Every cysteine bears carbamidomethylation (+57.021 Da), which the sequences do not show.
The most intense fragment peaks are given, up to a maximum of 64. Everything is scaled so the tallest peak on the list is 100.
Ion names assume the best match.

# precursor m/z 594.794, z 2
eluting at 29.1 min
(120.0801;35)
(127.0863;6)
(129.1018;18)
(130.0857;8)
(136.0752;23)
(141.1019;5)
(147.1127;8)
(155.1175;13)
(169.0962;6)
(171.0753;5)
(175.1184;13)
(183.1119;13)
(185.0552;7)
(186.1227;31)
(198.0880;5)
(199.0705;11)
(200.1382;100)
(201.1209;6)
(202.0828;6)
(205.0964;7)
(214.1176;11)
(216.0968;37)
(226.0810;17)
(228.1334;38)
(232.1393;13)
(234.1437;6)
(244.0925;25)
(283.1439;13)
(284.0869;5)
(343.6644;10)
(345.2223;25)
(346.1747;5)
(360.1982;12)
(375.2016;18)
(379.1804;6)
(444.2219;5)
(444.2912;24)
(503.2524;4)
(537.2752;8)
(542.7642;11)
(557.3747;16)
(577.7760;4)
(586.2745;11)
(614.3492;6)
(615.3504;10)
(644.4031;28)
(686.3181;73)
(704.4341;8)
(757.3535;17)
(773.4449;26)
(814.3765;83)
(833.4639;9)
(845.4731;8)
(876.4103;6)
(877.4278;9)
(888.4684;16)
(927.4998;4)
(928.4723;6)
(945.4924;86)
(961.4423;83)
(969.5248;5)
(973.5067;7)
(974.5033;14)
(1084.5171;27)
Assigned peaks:
- 175.1184: y1 +R
- 360.1982: y3 +AN
- 686.3181: y6 +PND
- 343.6644: y6^2
- 757.3535: y7 +A
- 379.1804: y7^2
- 814.3765: y8 +G
- 961.4423: y9 +F
- 228.1334: b2 +NL
- 375.2016: b3 +F
- 503.2524: b5 +GA
- 200.1382: a2
- 586.2745: precursor-NH3^2
- 141.1019: internal-AP-CO
- 169.0962: internal-AP
- 205.0964: internal-FG
- 120.0801: imm(F)
Plausible peptides:
1. NLFGAPNDANR (confidence 0.98)
Modified residues: none; Calculated monoisotopic mass: 1187.5683 Da; Share of listed intensity explained: 44%; Backbone bonds with an ion: 6 of 10; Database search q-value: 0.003; Neutral mass: 1187.573 Da

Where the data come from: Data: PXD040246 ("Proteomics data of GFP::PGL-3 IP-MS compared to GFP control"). The sample analysed here came from Caenorhabditis elegans. Digestion: trypsin. The instrument was Orbitrap Exploris 480, and the fragmentation method was HCD.